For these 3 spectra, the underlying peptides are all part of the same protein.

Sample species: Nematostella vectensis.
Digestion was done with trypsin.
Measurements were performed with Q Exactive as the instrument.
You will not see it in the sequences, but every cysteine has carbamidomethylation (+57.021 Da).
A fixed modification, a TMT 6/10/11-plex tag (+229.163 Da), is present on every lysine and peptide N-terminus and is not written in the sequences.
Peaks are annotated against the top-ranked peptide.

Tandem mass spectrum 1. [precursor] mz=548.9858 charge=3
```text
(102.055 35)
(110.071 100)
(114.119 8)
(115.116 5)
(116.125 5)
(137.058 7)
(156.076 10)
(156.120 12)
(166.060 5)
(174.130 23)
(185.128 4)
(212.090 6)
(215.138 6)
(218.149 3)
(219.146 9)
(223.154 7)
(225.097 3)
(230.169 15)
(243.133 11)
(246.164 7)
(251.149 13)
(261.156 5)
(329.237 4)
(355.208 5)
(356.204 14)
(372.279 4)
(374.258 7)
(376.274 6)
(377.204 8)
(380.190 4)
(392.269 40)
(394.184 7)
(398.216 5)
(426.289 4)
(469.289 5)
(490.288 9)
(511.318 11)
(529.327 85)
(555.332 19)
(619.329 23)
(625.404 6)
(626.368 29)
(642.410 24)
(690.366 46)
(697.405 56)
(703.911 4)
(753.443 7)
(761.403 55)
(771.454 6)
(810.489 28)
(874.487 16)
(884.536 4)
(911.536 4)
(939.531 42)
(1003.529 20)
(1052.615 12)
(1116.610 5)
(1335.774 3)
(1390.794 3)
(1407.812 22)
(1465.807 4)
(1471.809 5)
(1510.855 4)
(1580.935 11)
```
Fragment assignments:
m/z 110.07: H immonium
m/z 529.33: y2+
m/z 697.41: b5-CH4SO+
m/z 761.40: b5+
m/z 690.37: b4+
m/z 939.53: b7-CH4SO+
m/z 102.06: E immonium
m/z 626.37: b4-CH4SO+
m/z 810.49: b6-CH4SO+
m/z 642.41: y3+
m/z 619.33: b3+
m/z 1003.53: b7+
m/z 555.33: b3-CH4SO+
m/z 874.49: b6+
m/z 230.17: whole tag
m/z 1052.62: b8-CH4SO+
m/z 243.13: int(LE)
m/z 511.32: y2-H2O+
m/z 490.29: b2+
m/z 377.20: b1+
m/z 753.44: y4-H2O+
m/z 771.45: y4+
m/z 215.14: int(LE-CO)
m/z 376.27: y1+
m/z 1116.61: b8+
m/z 469.29: y6-H2O++
m/z 884.54: y5+
m/z 426.29: b2-CH4SO+
m/z 185.13: int(AL)
Candidate peptides:
- M[Oxidation]LEAALELH[Oxidation]K | strong

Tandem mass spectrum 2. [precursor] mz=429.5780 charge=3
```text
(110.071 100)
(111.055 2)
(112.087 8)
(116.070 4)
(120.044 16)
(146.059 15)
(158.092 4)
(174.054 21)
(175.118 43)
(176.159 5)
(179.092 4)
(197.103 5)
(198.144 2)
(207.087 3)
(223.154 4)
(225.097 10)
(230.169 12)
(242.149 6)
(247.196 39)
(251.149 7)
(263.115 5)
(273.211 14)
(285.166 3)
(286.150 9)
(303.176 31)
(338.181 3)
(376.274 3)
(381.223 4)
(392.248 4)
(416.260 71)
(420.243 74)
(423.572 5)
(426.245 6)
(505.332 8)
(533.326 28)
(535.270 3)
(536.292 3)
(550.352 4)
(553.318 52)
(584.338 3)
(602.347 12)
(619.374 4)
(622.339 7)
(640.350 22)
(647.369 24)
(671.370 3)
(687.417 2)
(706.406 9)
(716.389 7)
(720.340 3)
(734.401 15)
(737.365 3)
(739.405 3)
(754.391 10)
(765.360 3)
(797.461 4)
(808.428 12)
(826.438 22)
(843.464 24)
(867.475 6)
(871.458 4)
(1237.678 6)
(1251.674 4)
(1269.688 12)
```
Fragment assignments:
m/z 110.07: H immonium
m/z 420.24: b1+
m/z 416.26: y3+
m/z 553.32: y4+
m/z 175.12: y1+
m/z 303.18: y2+
m/z 533.33: b2+
m/z 647.37: b3+
m/z 843.46: a5+
m/z 640.35: y5+
m/z 734.40: b4+
m/z 230.17: whole tag
m/z 754.39: y6+
m/z 225.10: int(SH)
m/z 286.15: y2-NH3+
m/z 706.41: a4+
m/z 505.33: a2+
m/z 112.09: R-NH3 immonium
m/z 622.34: y5-H2O+
m/z 716.39: b4-H2O+
m/z 251.15: int(HL)
m/z 242.15: int(LQ)
m/z 867.48: y7+
m/z 423.57: prec-H2O+++
m/z 197.10: int(SH-CO)
m/z 871.46: b5+
m/z 392.25: a1+
m/z 158.09: y1-NH3+
m/z 619.37: a3+
m/z 223.15: int(HL-CO)
m/z 338.18: int(SHL)
m/z 536.29: y4-NH3+
m/z 737.37: y6-NH3+
m/z 207.09: int(SH-H2O)
m/z 285.17: y2-H2O+
Candidate peptides:
- W[Trp->Kynurenin]INSHLQR | strong

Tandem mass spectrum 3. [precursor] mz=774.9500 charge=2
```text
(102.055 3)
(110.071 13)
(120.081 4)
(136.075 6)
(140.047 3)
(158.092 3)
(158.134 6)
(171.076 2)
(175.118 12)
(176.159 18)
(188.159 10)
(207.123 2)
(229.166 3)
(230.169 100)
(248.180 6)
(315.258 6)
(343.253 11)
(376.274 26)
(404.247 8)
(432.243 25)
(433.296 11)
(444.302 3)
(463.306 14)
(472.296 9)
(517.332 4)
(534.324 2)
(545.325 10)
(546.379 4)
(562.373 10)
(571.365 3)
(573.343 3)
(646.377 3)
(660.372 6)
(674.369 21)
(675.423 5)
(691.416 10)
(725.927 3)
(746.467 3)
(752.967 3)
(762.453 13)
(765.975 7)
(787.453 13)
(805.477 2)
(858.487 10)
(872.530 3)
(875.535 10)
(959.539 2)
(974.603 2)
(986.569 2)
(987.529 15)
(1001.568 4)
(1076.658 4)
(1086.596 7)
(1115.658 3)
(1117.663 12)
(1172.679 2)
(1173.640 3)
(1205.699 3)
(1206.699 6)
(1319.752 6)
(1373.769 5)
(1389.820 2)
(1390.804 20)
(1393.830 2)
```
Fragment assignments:
m/z 230.17: whole tag
m/z 376.27: y1+
m/z 432.24: b1+
m/z 674.37: b3+
m/z 987.53: b6+
m/z 463.31: y2+
m/z 762.45: y5+
m/z 787.45: b4+
m/z 1117.66: y8+
m/z 562.37: y3+
m/z 545.33: b2+
m/z 875.54: y6+
m/z 691.42: y4+
m/z 858.49: b5+
m/z 404.25: a1+
m/z 1086.60: b7+
m/z 517.33: a2+
m/z 646.38: a3+
m/z 102.06: E immonium
m/z 1173.64: b8+
m/z 959.54: a6+
m/z 986.57: y7-H2O+
Candidate peptides:
- W[Oxidation]LELAEVSK | strong

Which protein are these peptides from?
Spectrin beta chain (NEMVEDRAFT_v1g165235, A7S1C0).